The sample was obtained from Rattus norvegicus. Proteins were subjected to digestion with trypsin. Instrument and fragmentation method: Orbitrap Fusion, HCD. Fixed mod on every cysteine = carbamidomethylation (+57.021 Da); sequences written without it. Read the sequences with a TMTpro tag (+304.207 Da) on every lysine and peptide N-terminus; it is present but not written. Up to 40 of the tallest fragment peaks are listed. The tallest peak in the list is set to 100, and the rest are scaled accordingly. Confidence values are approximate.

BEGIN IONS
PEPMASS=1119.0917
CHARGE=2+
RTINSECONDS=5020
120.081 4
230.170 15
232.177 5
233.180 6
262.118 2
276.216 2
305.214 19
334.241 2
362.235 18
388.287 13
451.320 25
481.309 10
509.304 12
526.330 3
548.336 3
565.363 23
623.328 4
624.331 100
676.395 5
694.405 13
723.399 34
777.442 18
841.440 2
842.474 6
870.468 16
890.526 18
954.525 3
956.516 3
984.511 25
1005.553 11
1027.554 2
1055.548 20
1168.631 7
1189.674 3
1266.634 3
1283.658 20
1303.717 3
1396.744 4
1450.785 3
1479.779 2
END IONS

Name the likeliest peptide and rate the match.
{"GFDVFNALDLM[+15.9949]ENK": "99%"}

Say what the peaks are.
{"120.081": "imm(F)", "262.118": "internal-FN", "305.214": "whole tag", "334.241": "a(1)", "362.235": "b(1)", "451.320": "y(1)", "481.309": "a(2)", "509.304": "b(2)", "548.336": "y(2)-NH3", "565.363": "y(2)", "624.331": "b(3)", "676.395": "y(3)-H2O", "694.405": "y(3)", "723.399": "b(4)", "777.442": "y(4)-CH4SO", "841.440": "y(4)", "842.474": "a(5)", "870.468": "b(5)", "890.526": "y(5)-CH4SO", "954.525": "y(5)", "956.516": "a(6)", "984.511": "b(6)", "1005.553": "y(6)-CH4SO", "1027.554": "a(7)", "1055.548": "b(7)", "1168.631": "b(8)", "1189.674": "y(8)-CH4SO", "1266.634": "b(9)-NH3", "1283.658": "b(9)", "1303.717": "y(9)-CH4SO", "1396.744": "b(10)", "1450.785": "y(10)-CH4SO", "1479.779": "b(11)-CH4SO"}

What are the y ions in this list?
y1, y2, y3, y4 and y5.

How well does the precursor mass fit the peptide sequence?
The theoretical m/z is 1119.0920, which gives an error of -0.3 ppm.

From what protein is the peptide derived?
Glycylpeptide N-tetradecanoyltransferase 1 (Nmt1, Q8K1Q0), residues 446 to 459 (not unique: other genes encoding it, 1).

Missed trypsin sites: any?
The peptide contains none.